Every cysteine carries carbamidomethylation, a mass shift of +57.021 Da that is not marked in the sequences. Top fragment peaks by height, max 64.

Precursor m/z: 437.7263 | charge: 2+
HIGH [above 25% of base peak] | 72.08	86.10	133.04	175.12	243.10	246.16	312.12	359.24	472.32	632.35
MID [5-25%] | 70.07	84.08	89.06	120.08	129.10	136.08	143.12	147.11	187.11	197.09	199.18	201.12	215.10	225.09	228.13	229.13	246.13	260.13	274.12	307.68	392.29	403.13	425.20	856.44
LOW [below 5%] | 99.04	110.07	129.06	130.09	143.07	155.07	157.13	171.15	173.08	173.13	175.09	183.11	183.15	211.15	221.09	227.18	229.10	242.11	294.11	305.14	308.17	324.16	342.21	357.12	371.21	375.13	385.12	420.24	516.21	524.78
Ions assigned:
* 72.08 = imm. V
* 86.10 = imm. L/I
* 133.04 = imm. C(cam)
* 175.12 = y1
* 199.18 = internal LL-CO
* 215.10 = a2
* 225.09 = b2-H2O
* 227.18 = internal LL
* 229.13 = y2-NH3
* 243.10 = b2
* 246.13 = internal CL-CO
* 246.16 = y2
* 274.12 = internal CL
* 308.17 = y5-NH3++
* 342.21 = y3-NH3
* 359.24 = y3
* 375.13 = a3
* 385.12 = b3-H2O
* 403.13 = b3
* 472.32 = y4
* 516.21 = b4
* 632.35 = y5
Possible sequences:
  (+27.99)-DVCLLAR | 85%
Mods: formylation on the N-terminus
Calculated mass: 873.4378 Da
Precursor error: +0.2 ppm
Explained intensity: 75%
Cleavages seen: 5 of 6
Measured neutral mass: 873.438 Da

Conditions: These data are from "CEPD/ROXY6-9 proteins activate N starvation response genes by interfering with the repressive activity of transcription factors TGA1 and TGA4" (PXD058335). Species sampled: Arabidopsis thaliana. Roots labeled with 150 µM biotin for 1 h; streptavidin bead enrichment of biotinylated proteins, SDS-PAGE in-gel trypsin digest, C18 StageTip cleanup; nanoLC-MS/MS on Q Exactive HF, DDA top10 HCD. Sample details: strain: Col-0; material: root; treatment: biotin 150 µM, 1 h; extract: streptavidin pull-down of biotinylated proteins. Digestion: trypsin. Instrument | Q Exactive HF. Note that fragments of known charge are reported as if singly charged.